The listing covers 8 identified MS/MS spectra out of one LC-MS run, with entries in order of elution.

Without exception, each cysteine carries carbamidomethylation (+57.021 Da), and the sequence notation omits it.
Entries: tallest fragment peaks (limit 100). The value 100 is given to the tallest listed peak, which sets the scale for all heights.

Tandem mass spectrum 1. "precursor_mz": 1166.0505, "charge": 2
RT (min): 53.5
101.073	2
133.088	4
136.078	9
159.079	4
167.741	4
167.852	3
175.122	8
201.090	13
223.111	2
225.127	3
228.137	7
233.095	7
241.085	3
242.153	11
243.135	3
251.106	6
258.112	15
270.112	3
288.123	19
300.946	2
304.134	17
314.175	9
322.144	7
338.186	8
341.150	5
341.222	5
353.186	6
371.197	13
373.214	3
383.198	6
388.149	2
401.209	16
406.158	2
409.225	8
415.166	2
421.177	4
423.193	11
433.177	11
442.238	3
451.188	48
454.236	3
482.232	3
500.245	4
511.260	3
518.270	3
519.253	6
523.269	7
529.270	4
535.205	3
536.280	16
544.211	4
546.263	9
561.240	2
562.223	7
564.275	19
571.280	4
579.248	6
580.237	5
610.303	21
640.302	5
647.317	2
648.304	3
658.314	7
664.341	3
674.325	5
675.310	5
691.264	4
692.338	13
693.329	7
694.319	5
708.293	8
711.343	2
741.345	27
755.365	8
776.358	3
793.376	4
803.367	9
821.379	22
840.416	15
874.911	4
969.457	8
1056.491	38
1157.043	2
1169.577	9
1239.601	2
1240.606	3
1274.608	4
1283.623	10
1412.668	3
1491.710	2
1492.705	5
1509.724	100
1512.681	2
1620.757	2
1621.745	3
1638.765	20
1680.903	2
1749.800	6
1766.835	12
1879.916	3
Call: YSAEIQEPENISEVMSNAYR with an M+1 precursor
Conf.: 99%
PTMs: none
Monoisotopic mass: 2329.0532 Da
Share of listed intensity explained: 82%
Bonds covered: 18 of 19
Fragment annotation:
1509.72 → y13
451.19 → b4
1056.49 → y9
741.35 → y6
821.38 → b7
610.30 → y5
1638.77 → y14
288.12 → int SAE
564.28 → b5
304.13 → b3-H2O
536.28 → a5
401.21 → int SAEI
840.42 → y7
258.11 → int QE
201.09 → int AE
371.20 → int EIQ
692.34 → b6
1766.84 → y15
433.18 → b4-H2O
423.19 → a4
242.15 → int IQ
1283.62 → y11
1169.58 → y10
314.18 → int AEI
136.08 → imm. Y
803.37 → b7-H2O
546.26 → b5-H2O
175.12 → y1
755.37 → y13 2+
338.19 → y2
969.46 → y8
409.23 → y3
228.14 → int NI
322.14 → b3
523.27 → y4
233.10 → b2-H2O
251.11 → b2
1749.80 → y15-NH3
353.19 → int EIQ-H2O
674.33 → b6-H2O
1492.71 → y13-NH3
341.15 → int PEN
675.31 → b6-NH3
159.08 → int SA
1274.61 → b11
500.25 → int EIQE
874.91 → y15-H2O 2+
454.24 → int PENI
243.14 → int EI
1412.67 → y12
664.34 → a6
442.24 → int AEIQ
1621.75 → y14-NH3
225.13 → int EI-H2O
270.11 → int SAE-H2O
1879.92 → y16
1620.76 → y14-H2O
1491.71 → y13-H2O
1157.04 → p-NH3 2+
101.07 → imm. Q
223.11 → a2

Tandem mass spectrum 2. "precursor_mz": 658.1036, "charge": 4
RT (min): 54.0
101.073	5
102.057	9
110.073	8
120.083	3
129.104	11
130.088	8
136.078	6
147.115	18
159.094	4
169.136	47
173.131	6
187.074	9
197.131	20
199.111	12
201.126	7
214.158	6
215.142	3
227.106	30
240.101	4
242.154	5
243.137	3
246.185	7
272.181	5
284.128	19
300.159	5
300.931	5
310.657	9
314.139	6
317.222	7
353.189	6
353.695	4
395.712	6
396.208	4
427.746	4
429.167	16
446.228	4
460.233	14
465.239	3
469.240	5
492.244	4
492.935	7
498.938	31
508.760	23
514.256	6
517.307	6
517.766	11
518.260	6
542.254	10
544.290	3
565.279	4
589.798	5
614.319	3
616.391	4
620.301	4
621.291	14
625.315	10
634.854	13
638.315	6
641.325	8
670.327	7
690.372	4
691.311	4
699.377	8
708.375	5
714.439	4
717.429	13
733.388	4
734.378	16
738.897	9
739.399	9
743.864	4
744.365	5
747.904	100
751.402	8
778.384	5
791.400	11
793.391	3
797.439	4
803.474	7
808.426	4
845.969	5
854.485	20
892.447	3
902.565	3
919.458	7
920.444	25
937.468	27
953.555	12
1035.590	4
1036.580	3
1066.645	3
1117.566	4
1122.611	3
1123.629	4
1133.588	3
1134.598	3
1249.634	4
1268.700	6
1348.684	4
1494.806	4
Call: QLMHQLGEPVPESDIVHTVAEAVK with an M+2 precursor
Conf.: 99%
PTMs: none
Monoisotopic mass: 2626.3425 Da
Share of listed intensity explained: 80%
Bonds covered: 17 of 23
Fragment annotation:
747.90 → y14 2+
169.14 → int PV-CO
498.94 → y14 3+
227.11 → int EP
937.47 → b8
920.44 → b8-NH3
508.76 → b9-H2O 2+
854.49 → y8
197.13 → int PV
284.13 → int GEP
147.12 → y1
429.17 → int PESD
734.38 → b6-NH3
621.29 → b5-NH3
460.23 → b8-H2O 2+
634.85 → y12 2+
717.43 → y7
953.56 → y9
199.11 → int EP-CO
517.77 → b9 2+
791.40 → b7-NH3
129.10 → y1-H2O
542.25 → int PESDI
739.40 → y14-H2O 2+ M+1
187.07 → int GE
102.06 → imm. E
310.66 → b5-H2O 2+
738.90 → y14-H2O 2+
699.38 → y13 2+
130.09 → y1-NH3
110.07 → imm. H
751.40 → b6
641.33 → int PESDIV
201.13 → int TV
317.22 → y3
246.19 → y2
919.46 → b8-H2O
517.31 → y5
395.71 → b7-H2O 2+
1268.70 → y12
173.13 → int TV-CO
314.14 → int PES
638.32 → b5
214.16 → a2
469.24 → b8 2+
300.16 → int LGE
242.15 → b2
101.07 → a1
845.97 → y16 2+
808.43 → b7
690.37 → y13-H2O 2+
620.30 → b5-H2O
492.24 → b4-H2O
1494.81 → y14
797.44 → y15 2+
733.39 → b6-H2O
427.75 → y8 2+
1134.60 → b10 M+1
1133.59 → b10
1066.65 → y10

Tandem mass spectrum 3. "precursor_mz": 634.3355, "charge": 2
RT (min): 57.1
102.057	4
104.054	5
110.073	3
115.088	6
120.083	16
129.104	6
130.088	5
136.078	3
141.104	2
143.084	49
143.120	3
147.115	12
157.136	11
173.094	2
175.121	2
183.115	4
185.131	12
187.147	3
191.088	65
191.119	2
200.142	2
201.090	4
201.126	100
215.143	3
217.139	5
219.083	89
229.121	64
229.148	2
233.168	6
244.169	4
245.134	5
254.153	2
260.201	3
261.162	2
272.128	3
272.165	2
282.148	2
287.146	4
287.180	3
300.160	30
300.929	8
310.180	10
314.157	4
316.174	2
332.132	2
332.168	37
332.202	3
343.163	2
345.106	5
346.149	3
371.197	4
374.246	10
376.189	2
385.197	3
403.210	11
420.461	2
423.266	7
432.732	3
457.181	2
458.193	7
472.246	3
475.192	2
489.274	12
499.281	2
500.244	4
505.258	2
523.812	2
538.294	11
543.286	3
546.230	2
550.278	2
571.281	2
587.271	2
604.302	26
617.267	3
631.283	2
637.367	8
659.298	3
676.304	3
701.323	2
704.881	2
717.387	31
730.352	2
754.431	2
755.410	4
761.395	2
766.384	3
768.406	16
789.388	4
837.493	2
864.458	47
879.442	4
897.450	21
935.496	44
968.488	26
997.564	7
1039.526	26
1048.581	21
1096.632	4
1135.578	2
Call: SMLAFIDDNIK with an M+1 precursor
Conf.: 99%
PTMs: none
Monoisotopic mass: 1265.6326 Da
Share of listed intensity explained: 65%
Bonds covered: 9 of 10
Fragment annotation:
201.13 → int ID-CO
219.08 → b2
191.09 → a2
229.12 → int ID
864.46 → y7
935.50 → y8
332.17 → b3
717.39 → y6
604.30 → y5
1048.58 → y9
120.08 → imm. F
185.13 → int LA
147.12 → y1
489.27 → y4
403.21 → b4
157.14 → int LA-CO
374.25 → y3
458.19 → int IDDN
129.10 → y1-H2O
233.17 → int FI-CO
217.14 → int ML-CO
345.11 → int DDN
104.05 → imm. M
245.13 → int ML
130.09 → y1-NH3
314.16 → b3-H2O
385.20 → b4-H2O
260.20 → y2
432.73 → y7 2+
332.20 → int LAF
472.25 → y4-NH3
587.27 → y5-NH3
261.16 → int FI
343.16 → int DNI
376.19 → int FID
316.17 → int MLA
550.28 → b5

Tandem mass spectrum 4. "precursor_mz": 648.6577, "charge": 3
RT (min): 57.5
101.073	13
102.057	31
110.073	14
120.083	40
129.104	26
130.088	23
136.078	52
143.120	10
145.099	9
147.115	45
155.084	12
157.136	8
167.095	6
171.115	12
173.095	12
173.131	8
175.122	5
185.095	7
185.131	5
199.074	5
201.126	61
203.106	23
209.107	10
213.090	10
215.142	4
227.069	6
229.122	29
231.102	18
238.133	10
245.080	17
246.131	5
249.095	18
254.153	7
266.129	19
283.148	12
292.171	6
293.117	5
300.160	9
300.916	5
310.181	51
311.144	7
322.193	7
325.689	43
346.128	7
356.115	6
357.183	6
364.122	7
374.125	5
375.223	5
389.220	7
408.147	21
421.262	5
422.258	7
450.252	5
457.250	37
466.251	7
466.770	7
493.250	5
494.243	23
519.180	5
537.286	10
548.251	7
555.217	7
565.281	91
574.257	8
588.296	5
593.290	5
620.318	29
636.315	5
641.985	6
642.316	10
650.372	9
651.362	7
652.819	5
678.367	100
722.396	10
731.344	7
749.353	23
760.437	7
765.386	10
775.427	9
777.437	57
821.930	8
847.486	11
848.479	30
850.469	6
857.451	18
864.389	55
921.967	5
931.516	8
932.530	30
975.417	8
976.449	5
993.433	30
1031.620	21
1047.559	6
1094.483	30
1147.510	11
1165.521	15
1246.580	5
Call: DLQHAIVATEDEYFYK with an M+2 precursor
Conf.: 99%
PTMs: none
Monoisotopic mass: 1940.9156 Da
Share of listed intensity explained: 79%
Bonds covered: 13 of 15
Fragment annotation:
678.37 → b6
565.28 → b5
201.13 → a2
777.44 → b7
864.39 → y6
136.08 → imm. Y
310.18 → y2
147.12 → y1
120.08 → imm. F
457.25 → y3
102.06 → imm. E
993.43 → y7
848.48 → b8
1094.48 → y8
620.32 → y4
229.12 → b2
129.10 → y1-H2O
494.24 → b4
203.11 → int TE-CO
130.09 → y1-NH3
408.15 → int DEY
266.13 → int QH
231.10 → int TE
245.08 → int ED
1165.52 → y9
110.07 → imm. H
101.07 → imm. Q
173.10 → int AT
171.12 → int VA
155.08 → int AT-H2O
283.15 → b5 2+
1147.51 → y9-H2O
537.29 → a5
238.13 → int QH-CO
209.11 → int HA
213.09 → int TE-H2O
143.12 → int VA-CO
642.32 → p-NH3 3+
145.10 → int AT-CO
650.37 → a6
931.52 → b9-H2O
574.26 → y9-H2O 2+
157.14 → int AI-CO
975.42 → y7-H2O
311.14 → int YF
466.25 → a4
555.22 → int DEYF
322.19 → int HAI
548.25 → b5-NH3
346.13 → int TED
731.34 → y5-H2O
389.22 → b7 2+
356.12 → int EDE-H2O
227.07 → int ED-H2O
292.17 → y2-H2O
641.99 → p-H2O 3+
357.18 → b3
185.13 → int AI
421.26 → int HAIV
1246.58 → y10-H2O
450.25 → int LQHA
293.12 → int EY
588.30 → b11-H2O 2+
652.82 → b12-H2O 2+
374.13 → int EDE

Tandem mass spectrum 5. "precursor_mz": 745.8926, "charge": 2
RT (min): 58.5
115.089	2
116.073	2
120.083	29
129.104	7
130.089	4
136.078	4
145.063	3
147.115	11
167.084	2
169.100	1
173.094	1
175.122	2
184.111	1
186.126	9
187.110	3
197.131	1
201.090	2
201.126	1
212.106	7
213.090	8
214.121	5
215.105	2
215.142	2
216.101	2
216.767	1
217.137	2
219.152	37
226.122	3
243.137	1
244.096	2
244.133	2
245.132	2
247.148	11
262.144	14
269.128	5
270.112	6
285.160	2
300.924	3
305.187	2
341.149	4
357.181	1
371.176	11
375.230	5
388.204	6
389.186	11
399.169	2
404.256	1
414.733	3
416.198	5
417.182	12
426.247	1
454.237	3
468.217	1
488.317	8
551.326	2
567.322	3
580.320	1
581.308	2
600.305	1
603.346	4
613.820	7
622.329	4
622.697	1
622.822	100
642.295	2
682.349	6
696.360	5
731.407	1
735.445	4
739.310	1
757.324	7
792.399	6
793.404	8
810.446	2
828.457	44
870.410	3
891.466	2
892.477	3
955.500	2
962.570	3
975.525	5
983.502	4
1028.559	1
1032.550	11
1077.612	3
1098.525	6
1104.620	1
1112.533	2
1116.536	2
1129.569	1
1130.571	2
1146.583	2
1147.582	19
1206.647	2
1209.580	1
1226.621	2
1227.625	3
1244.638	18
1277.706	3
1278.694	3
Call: VFPN[Deamidated]GFPQDLLDK
Conf.: 99%
PTMs: deamidation on N4
Monoisotopic mass: 1489.7453 Da
Precursor mass error: +17.0 ppm
Share of listed intensity explained: 69%
Bonds covered: 12 of 12
Fragment annotation:
622.82 → y11 2+
828.46 → y7
219.15 → a2
120.08 → imm. F
1147.58 → y10
1244.64 → y11
262.14 → y2
417.18 → int FPN[Deamidated]G
247.15 → b2
1032.55 → y9
147.12 → y1
488.32 → y4
213.09 → int PN[Deamidated]
129.10 → y1-H2O
613.82 → y11-H2O 2+
270.11 → int PN[Deamidated]G
682.35 → int PQDLLD
696.36 → y12 2+
375.23 → y3
975.53 → y8
130.09 → y1-NH3
341.15 → int PQD
603.35 → y5
226.12 → int PQ
454.24 → int PQDL
567.32 → int PQDLL
1227.63 → y11-NH3
414.73 → y7 2+
1226.62 → y11-H2O
642.30 → int PN[Deamidated]GFPQ
244.13 → y2-H2O
217.14 → int FP-CO
216.10 → int QD-CO
245.13 → int FP
810.45 → y7-H2O
244.10 → int QD
731.41 → y6
357.18 → int QDL
1129.57 → y10-H2O

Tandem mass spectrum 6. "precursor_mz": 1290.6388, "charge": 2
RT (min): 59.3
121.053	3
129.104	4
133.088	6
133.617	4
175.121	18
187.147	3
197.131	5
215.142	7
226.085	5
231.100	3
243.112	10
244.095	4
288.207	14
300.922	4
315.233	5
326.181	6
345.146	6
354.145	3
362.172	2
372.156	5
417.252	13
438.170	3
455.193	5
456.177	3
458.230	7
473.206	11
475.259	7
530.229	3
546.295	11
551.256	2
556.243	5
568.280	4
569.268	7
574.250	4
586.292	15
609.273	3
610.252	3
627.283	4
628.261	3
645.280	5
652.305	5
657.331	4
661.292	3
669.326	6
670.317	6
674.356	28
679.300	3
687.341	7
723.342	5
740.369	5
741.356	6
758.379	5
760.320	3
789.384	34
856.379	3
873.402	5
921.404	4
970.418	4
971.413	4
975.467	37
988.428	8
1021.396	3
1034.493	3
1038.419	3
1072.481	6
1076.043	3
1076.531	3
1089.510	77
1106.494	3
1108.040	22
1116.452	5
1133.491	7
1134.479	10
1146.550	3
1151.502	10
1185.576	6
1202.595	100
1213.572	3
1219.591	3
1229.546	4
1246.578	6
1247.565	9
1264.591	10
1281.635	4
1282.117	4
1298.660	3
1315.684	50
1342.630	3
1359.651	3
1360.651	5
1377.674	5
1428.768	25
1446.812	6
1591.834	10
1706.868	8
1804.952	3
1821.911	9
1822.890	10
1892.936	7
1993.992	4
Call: ITENQTADDYLILNWDQEELR with an M+1 precursor
Conf.: 99%
PTMs: none
Monoisotopic mass: 2578.2187 Da
Share of listed intensity explained: 77%
Bonds covered: 18 of 20
Fragment annotation:
1202.60 → y9
1089.51 → y8
1315.68 → y10
975.47 → y7
789.38 → y6
674.36 → y5
1428.77 → y11
175.12 → y1
586.29 → b5
288.21 → y2
417.25 → y3
546.30 → y4
473.21 → int TENQ
243.11 → int NQ
1264.59 → b11
1591.83 → y12
1134.48 → b10-NH3
1151.50 → b10
1247.57 → b11-NH3
988.43 → b9
1706.87 → y13
458.23 → b4
687.34 → b6
1133.49 → b10-H2O
215.14 → b2
1892.94 → y15
569.27 → b5-NH3
741.36 → b7-NH3
1246.58 → b11-H2O
670.32 → b6-NH3
669.33 → b6-H2O
1185.58 → y9-NH3
345.15 → int TEN
1072.48 → y8-NH3
758.38 → b7
873.40 → b8
1360.65 → b12-NH3
1377.67 → b12
226.09 → int EN-H2O
740.37 → b7-H2O
372.16 → int ENQ
197.13 → b2-H2O
657.33 → y5-NH3
1993.99 → y16
971.41 → b9-NH3
970.42 → b9-H2O
568.28 → b5-H2O
244.10 → int EN
1359.65 → b12-H2O
187.15 → a2
354.15 → int ENQ-H2O
231.10 → int TE
856.38 → b8-NH3
1298.66 → y10-NH3

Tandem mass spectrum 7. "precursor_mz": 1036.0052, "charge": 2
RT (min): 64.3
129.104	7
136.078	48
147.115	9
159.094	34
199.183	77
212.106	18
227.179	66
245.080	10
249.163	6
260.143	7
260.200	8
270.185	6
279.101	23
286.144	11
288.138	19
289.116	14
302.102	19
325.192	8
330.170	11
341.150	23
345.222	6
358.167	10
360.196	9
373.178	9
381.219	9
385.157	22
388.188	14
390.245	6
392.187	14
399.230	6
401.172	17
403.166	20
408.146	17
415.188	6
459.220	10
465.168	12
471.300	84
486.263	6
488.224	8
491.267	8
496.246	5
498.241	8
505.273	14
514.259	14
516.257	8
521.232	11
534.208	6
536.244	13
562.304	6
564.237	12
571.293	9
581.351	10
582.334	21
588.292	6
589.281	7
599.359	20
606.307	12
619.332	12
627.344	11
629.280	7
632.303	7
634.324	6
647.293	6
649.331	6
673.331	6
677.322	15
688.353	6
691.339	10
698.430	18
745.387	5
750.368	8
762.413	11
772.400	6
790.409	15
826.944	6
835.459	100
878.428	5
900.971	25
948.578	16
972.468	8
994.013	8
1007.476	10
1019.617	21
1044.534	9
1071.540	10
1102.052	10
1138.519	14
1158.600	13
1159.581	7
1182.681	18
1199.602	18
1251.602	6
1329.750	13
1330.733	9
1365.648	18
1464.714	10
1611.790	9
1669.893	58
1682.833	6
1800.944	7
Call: SSNVAFVNLMEQMGAGTWK with an M+1 precursor
Conf.: 90%
PTMs: none
Monoisotopic mass: 2068.9710 Da
Share of listed intensity explained: 14%
Bonds covered: 14 of 18
Fragment annotation:
159.09 → imm. W
1365.65 → y12
388.19 → b4
289.12 → b3
1138.52 → y10
619.33 → y6
1464.71 → y13
459.22 → b5
1007.48 → y9
147.12 → y1
1611.79 → y14
491.27 → y4
750.37 → y7
129.10 → y1-H2O
1251.60 → y11
1682.83 → y15
562.30 → y5
588.29 → b6-H2O
878.43 → y8

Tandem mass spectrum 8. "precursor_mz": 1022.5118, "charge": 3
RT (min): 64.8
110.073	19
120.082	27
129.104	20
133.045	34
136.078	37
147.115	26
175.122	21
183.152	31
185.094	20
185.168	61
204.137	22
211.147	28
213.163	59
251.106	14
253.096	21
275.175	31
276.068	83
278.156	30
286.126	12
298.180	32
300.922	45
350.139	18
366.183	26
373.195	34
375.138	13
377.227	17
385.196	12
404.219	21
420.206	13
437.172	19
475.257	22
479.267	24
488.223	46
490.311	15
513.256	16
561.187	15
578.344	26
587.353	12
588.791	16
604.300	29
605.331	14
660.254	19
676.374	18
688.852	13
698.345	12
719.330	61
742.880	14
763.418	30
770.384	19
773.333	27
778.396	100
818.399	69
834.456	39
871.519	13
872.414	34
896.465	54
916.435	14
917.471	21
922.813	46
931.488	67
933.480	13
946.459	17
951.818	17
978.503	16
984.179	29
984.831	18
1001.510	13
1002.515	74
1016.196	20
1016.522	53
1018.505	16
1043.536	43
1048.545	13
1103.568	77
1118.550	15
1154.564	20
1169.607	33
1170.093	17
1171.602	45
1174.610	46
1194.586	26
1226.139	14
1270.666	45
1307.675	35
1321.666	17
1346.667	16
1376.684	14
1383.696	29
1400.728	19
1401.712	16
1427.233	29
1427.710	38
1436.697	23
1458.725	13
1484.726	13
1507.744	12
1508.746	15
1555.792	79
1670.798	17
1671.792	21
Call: DHLLVNAAGSSEISYADFATALVDEAEAGK with an M+1 precursor
Conf.: 99%
PTMs: none
Monoisotopic mass: 3063.4673 Da
Share of listed intensity explained: 39%
Bonds covered: 24 of 29
Fragment annotation:
1103.57 → y11
1002.52 → y10
818.40 → y8
931.49 → y9
719.33 → y7
1174.61 → y12
834.46 → b8
136.08 → imm. Y
1307.68 → b13
872.41 → b17 2+
275.18 → y3
763.42 → b7
604.30 → y6
120.08 → imm. F
366.18 → b3
1194.59 → b12
147.12 → y1
479.27 → b4
1436.70 → y14
475.26 → y5
204.14 → y2
404.22 → y4
1671.79 → y16 M+1
253.10 → b2
129.10 → y1-H2O
770.38 → b15-H2O 2+
110.07 → imm. H
437.17 → int SYAD
350.14 → int YAD
1321.67 → y13
1670.80 → y16
978.50 → b10
588.79 → b12-H2O 2+
1508.75 → y15 M+1
1376.68 → b14-H2O
688.85 → b14-H2O 2+
1507.74 → y15

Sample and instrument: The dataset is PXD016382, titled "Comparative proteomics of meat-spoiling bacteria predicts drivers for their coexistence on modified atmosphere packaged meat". Cells lysed in 8 M urea by bead beating, reduced (DTT), alkylated (chloroacetamide), trypsin digested, desalted; nanoLC C18 50 min gradient on Q Exactive HF-X, DDA, HCD, positive mode, label-free quantification. Experimental condition: material: bacterial cells; medium: meat simulation medium; time: exponential growth phase. Proteolysis was carried out with trypsin. Tandem mass spectra were obtained on Q Exactive HF-X by means of HCD fragmentation.